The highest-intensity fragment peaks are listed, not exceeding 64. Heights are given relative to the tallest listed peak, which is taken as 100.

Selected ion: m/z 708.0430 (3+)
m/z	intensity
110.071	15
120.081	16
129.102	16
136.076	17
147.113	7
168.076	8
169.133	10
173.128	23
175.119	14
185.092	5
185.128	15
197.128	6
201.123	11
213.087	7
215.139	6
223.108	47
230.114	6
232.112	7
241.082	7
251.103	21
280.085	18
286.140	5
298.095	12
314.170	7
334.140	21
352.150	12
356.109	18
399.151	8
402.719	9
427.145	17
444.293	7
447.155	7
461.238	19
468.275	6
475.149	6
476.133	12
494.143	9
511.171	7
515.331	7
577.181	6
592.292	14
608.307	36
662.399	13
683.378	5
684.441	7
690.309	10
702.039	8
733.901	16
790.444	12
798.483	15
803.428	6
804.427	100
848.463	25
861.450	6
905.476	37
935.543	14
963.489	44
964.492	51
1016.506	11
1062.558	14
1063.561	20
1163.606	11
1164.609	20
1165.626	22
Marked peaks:
m/z 110.071: Imm-H
m/z 230.114: a2
m/z 241.082: b2-NH3
m/z 356.109: b3-NH3
m/z 427.145: b4-NH3
m/z 468.275: y8++
m/z 683.378: y12++
m/z 684.441: y6
m/z 702.039: parent-H2O+++
m/z 733.901: y13++
m/z 790.444: y14++
m/z 798.483: y7
m/z 935.543: y8
m/z 1165.626: y10
Match: QEDAVITTVTEHNSVLRPL
Match probability: 90%
Runners-up: none
Theoretical neutral mass: 2121.1066 Da
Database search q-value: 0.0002
Precursor neutral mass: 2121.107 Da
Order not shown by the fragments: Q1-V5, T8-V9, T10-E11, S14-L19

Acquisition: Enzyme: trypsin. The instrument in this experiment was Orbitrap Exploris 480; ions were fragmented by HCD.